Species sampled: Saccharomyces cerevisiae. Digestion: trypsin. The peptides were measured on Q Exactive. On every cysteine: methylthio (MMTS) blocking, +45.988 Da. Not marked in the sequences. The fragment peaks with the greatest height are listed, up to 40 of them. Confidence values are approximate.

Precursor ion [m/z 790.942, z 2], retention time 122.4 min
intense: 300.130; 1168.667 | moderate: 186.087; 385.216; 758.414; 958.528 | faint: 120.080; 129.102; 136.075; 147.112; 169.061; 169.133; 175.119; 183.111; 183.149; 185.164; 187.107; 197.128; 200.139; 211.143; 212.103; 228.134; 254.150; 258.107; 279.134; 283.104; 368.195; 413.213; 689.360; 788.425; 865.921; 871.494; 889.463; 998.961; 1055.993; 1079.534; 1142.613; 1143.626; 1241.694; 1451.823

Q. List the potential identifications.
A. {"GQNIPLSLPSSLAQR": "99%"}

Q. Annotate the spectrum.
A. 175.12 -> y1 | 758.41 -> y7 | 871.49 -> y8 | 958.53 -> y9 | 1168.67 -> y11 | 186.09 -> b2 | 300.13 -> b3 | 413.21 -> b4 | 169.06 -> b2-NH3 | 283.10 -> b3-NH3 | 385.22 -> a4 | 183.15 -> int(IP-CO) | 200.14 -> int(NI-CO) | 211.14 -> int(IP) | 228.13 -> int(NI)